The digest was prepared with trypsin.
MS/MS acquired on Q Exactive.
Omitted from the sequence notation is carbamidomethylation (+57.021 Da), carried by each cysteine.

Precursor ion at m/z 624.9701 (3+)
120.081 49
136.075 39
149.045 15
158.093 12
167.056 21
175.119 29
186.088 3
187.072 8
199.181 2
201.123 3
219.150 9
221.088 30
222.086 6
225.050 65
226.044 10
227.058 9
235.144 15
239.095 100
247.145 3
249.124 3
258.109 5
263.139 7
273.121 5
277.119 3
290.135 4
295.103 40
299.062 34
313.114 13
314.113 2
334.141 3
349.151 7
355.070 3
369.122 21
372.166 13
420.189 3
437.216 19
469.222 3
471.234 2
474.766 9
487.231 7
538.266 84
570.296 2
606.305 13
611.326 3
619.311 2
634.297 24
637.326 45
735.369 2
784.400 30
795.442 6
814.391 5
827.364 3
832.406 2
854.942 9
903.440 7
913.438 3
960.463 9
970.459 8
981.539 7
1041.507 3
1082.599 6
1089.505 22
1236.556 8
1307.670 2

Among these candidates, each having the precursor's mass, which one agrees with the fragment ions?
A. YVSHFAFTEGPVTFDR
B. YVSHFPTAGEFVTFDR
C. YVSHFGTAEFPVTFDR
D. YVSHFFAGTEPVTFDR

It's B: YVSHFPTAGEFVTFDR. Matched b and y ions stand at 8 for A, 16 for B, 8 for C and 8 for D.

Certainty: 99%
Peak labels:
* 538.266 = y(4)
* 120.081 = immonium F
* 637.326 = y(5)
* 136.075 = immonium Y
* 784.400 = y(6)
* 175.119 = y(1)
* 634.297 = b(5)
* 1089.505 = b(10)
* 437.216 = y(3)
* 235.144 = a(2)
* 606.305 = a(5)
* 372.166 = int SHF
* 158.093 = y(1)-NH3
* 960.463 = b(9)
* 219.150 = int FV-CO
* 187.072 = int GE
* 1236.556 = b(11)
* 970.459 = y(8)
* 263.139 = b(2)
* 903.440 = b(8)
* 487.231 = b(4)
* 273.121 = y(2)-NH3
* 258.109 = int AGE
* 814.391 = b(7)-H2O
* 249.124 = int TF
* 913.438 = y(7)
* 247.145 = int FV
* 469.222 = b(4)-H2O
* 334.141 = int GEF
* 277.119 = int EF
* 420.189 = y(3)-NH3
* 1041.507 = y(9)
* 201.123 = int VT
* 619.311 = y(5)-H2O
* 471.234 = int VSHF
* 832.406 = b(7)